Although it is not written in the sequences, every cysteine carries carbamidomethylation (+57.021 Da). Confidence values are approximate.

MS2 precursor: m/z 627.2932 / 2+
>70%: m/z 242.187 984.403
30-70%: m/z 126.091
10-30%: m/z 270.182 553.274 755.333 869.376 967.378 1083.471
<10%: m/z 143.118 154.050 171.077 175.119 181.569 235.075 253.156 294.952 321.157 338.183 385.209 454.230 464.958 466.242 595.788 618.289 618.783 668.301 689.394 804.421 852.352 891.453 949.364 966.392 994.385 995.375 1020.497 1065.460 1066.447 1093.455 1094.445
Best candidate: K[Acetyl]VDNSDSQYR [0.99]
PTMs: acetylation on K1
Theoretical neutral mass: 1252.5684 Da
Explained intensity: 91%
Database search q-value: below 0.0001
Protein match: Membrane-bound O-acyltransferase GUP1 (GUP1, P53154)
Protein positions: 87-96
Organism: Saccharomyces cerevisiae
Precursor neutral mass: 1252.572 Da
Residues whose order the peaks leave open: none
Peaks accounted for: immonium K(ac)-NH3 at 126.091, a1 at 143.118, y1 at 175.119, a2 at 242.187, b2-NH3 at 253.156, b2 at 270.182, y2-NH3 at 321.157, y2 at 338.183, b3 at 385.209, y3 at 466.242, y4 at 553.274, precursor-H2O²⁺ at 618.289, precursor-NH3²⁺ at 618.783, y5 at 668.301, y6 at 755.333, y7-NH3 at 852.352, y7 at 869.376, y8-H2O at 966.392, y8-NH3 at 967.378, y8 at 984.403, y9-H2O at 1065.460, y9-NH3 at 1066.447, y9 at 1083.471

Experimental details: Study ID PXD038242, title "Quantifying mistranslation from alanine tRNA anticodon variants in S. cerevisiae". The sample comes from Saccharomyces cerevisiae. The sample: material: cells; medium: medium lacking leucine and uracil. Proteins were proteolysed with trypsin. Spectra were recorded on Orbitrap Eclipse using HCD fragmentation.